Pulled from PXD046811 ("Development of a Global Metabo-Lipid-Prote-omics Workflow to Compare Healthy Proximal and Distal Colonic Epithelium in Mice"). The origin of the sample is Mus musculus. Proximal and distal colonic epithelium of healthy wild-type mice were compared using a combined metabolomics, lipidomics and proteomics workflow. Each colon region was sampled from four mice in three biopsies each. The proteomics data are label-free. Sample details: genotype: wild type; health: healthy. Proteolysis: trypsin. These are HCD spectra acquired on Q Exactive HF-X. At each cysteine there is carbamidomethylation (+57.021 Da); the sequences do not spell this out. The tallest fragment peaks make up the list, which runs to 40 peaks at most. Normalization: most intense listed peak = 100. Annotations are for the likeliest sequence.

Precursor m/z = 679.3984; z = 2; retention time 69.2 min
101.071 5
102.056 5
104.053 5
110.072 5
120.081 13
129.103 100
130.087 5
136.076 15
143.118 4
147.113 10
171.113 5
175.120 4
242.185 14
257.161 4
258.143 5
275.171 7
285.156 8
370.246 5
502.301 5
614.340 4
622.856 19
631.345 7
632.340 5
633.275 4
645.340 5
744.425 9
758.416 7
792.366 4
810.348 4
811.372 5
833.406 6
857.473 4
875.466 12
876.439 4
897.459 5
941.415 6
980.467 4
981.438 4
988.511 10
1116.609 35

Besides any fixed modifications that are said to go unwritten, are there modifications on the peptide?
Modifications to report: none.

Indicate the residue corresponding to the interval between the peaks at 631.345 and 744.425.
That is a gap of 113.080, so it matches leucine or isoleucine (L/I) (residue mass 113.084).

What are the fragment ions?
y1 at 147.113, y2 at 275.171, y4 at 502.301, y5 at 631.345, y6 at 744.425, y7 at 875.466, y10 at 1116.609, y11(2+) at 622.856, b2 at 242.185, b4 at 370.246, y1-18 at 129.103, y1-17 at 130.087, y2-18 at 257.161, y2-17 at 258.143, y11-17(2+) at 614.340, imm. Q at 101.071, imm. E at 102.056, imm. M at 104.053

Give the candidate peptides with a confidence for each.
LKGALMLENLQK (very high, 99%)

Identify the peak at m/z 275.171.
The identity of the m/z 275.171 peak is y2: the last 2 residues (QK), charge 1+.

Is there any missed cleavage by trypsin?
Number missed: 1, directly after K2.